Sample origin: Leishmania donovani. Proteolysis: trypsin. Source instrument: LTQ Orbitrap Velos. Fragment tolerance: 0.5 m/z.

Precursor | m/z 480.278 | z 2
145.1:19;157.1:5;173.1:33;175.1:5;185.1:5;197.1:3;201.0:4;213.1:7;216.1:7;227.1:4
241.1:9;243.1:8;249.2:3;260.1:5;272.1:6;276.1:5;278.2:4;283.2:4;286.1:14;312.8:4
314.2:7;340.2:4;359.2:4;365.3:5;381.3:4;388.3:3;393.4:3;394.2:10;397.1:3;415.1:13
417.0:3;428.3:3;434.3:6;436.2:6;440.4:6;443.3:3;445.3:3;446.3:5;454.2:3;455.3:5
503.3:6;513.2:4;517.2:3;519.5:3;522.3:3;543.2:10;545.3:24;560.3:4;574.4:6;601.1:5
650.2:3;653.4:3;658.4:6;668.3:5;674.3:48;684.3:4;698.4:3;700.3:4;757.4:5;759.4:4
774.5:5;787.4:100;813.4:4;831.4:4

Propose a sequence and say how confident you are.
TALEADVLK
Estimated probability: 0.99

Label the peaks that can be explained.
260.1,y2
359.2,y3
545.3,y5
674.3,y6
787.4,y7
394.2,y7^2
173.1,b2
286.1,b3
415.1,b4
700.3,b7
813.4,b8
243.1,y2-17
397.1,b4-18
145.1,a2

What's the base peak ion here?
The peak at m/z 787.4 belongs to y7, i.e. the last 7 residues (LEADVLK), charge 1+.

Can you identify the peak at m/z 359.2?
The ion at m/z 359.2 is y3, corresponding to the last 3 residues (VLK), charge 1+.